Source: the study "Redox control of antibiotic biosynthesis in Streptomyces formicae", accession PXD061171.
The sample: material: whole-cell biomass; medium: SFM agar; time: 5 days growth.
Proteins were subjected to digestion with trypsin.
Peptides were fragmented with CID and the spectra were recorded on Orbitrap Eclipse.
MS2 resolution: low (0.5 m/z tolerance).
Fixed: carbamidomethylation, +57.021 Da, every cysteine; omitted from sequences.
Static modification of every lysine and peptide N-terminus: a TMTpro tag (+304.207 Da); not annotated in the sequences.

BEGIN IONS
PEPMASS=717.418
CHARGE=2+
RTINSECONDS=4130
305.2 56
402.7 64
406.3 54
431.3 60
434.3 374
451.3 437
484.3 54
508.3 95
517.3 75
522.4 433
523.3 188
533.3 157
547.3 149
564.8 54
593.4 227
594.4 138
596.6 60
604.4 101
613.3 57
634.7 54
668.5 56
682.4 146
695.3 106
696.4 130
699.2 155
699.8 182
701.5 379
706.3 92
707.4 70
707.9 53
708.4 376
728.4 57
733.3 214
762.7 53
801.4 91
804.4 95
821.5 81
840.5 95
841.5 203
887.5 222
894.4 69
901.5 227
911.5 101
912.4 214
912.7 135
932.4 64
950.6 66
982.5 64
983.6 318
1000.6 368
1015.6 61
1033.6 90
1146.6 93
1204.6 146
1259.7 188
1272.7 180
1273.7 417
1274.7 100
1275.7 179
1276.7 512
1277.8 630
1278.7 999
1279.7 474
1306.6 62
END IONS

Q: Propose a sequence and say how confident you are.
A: EVAEAGATLLR
Confidence in the match: high

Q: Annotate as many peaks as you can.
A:
| m/z | ion |
|---|---|
| 701.5 | y7+ |
| 901.5 | y9+ |
| 451.3 | y9++ |
| 1000.6 | y10+ |
| 434.3 | b1+ |
| 533.3 | b2+ |
| 604.4 | b3+ |
| 733.3 | b4+ |
| 804.4 | b5+ |
| 932.4 | b7+ |
| 1033.6 | b8+ |
| 1146.6 | b9+ |
| 1259.7 | b10+ |
| 484.3 | y4-H2O+ |
| 613.3 | y6-NH3+ |
| 982.5 | y10-H2O+ |
| 983.6 | y10-NH3+ |
| 1015.6 | b8-H2O+ |
| 406.3 | a1+ |
| 708.4 | precursor-H2O++ |

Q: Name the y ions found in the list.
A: y7, y9 and y10.

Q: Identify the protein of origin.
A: Beta-glucosidase (KY5_1020c, A0A291Q3E8), residues 349 to 359.

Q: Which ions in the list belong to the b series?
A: b1, b2, b3, b4, b5, b7, b8, b9 and b10.